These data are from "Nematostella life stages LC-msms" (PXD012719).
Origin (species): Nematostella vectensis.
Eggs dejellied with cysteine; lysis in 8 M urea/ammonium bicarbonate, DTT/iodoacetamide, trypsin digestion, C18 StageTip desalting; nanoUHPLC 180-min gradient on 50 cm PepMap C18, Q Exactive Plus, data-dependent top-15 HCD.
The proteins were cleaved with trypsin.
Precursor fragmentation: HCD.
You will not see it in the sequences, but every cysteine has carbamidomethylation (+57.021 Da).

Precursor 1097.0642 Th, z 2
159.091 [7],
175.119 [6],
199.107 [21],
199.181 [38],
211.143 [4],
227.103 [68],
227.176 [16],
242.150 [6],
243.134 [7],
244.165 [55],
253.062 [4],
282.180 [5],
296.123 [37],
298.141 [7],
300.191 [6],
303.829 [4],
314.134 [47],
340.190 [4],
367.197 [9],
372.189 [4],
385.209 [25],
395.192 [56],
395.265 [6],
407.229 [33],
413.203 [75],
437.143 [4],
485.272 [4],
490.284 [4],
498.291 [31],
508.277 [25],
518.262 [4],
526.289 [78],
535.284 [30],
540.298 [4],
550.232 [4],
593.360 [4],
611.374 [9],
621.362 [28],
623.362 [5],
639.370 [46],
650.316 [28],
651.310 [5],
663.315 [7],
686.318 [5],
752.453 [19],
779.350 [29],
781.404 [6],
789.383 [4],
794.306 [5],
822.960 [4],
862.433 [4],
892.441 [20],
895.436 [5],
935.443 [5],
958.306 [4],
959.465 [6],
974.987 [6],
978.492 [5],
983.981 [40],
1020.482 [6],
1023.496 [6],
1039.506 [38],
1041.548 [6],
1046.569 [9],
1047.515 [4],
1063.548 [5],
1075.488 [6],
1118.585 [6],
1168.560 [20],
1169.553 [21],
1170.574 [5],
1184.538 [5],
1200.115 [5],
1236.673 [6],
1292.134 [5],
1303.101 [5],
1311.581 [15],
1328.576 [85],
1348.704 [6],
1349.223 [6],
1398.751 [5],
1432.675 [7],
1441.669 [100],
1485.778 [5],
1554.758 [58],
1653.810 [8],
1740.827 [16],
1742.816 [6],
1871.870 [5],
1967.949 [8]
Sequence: LIPESVIICEFLEDQYPK (confidence 99%)
PTMs: only the fixed ones | Elemental formula: C101H157N21O31S | Calculated monoisotopic mass: 2192.1075 Da | Mass error: +2.9 ppm | Explained intensity: 74% | Backbone bonds with an ion: 15 of 17 | Precursor neutral mass: 2192.114 Da
Peak annotations: 1441.669 [y11]; 1328.576 [y10]; 526.289 [internal-PESVI]; 413.203 [internal-PESV]; 227.103 [internal-PE]; 1554.758 [y12]; 244.165 [y2]; 314.134 [internal-PES]; 639.370 [b6]; 983.981 [y16^2+]; 1039.506 [y8]; 199.181 [a2]; 296.123 [internal-PES-18]; 407.229 [y3]; 535.284 [y4]; 779.350 [y6]; 621.362 [b6-18]; 650.316 [y5]; 199.107 [internal-PE-28]; 1169.553 [y9 isotope]; 1168.560 [y9]; 892.441 [y7]; 752.453 [b7]; 227.176 [b2]; 1740.827 [y14]; 1311.581 [y10-17]; 611.374 [a6]; 1653.810 [y13]; 243.134 [internal-LE]; 300.191 [internal-SVI]; 974.987 [y16-18^2+]; 282.180 [internal-SVI-18]; 935.443 [y15^2+]; 518.262 [y4-17]; 550.232 [internal-ICEF]; 211.143 [internal-IP]; 862.433 [y14-17^2+]; 540.298 [b5]